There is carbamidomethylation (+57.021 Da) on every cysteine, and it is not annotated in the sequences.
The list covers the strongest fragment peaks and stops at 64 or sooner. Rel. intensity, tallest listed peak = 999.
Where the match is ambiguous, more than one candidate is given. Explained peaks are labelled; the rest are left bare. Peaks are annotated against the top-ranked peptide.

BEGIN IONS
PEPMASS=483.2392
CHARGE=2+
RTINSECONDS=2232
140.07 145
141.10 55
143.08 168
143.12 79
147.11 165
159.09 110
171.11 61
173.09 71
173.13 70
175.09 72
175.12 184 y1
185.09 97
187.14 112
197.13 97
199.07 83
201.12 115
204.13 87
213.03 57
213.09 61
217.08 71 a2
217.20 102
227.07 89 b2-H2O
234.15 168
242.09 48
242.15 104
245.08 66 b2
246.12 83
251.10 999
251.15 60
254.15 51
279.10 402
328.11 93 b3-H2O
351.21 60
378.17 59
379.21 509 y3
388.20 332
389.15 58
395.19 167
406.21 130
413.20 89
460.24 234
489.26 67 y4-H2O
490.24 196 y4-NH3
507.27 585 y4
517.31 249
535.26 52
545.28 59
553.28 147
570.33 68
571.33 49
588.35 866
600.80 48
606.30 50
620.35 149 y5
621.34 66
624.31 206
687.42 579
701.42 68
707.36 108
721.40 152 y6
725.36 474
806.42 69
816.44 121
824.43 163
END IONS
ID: EDTIQGFR
Confidence: 0.99
Modifications: none
Theoretical neutral mass: 964.4614 Da
Intensity explained: 21%
Backbone bonds with an ion: 5 of 7
Source protein: X-ray repair cross-complementing protein 5 (XRCC5, A0AAA9T9H6)
Position in protein: 308-315
Residues the ladder does not order: E1-D2, G6-F7

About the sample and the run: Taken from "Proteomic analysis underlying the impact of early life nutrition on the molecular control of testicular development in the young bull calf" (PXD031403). The sample originates from Bos taurus. Holstein bull calves were fed a high or moderate plane of nutrition for the first 12 weeks of life. Testes parenchyma proteomes were compared to see how early life nutrition affects testicular development. Experimental condition: material: testes parenchyma. Protease for the digest: trypsin. How were the spectra acquired? On Q Exactive, using HCD.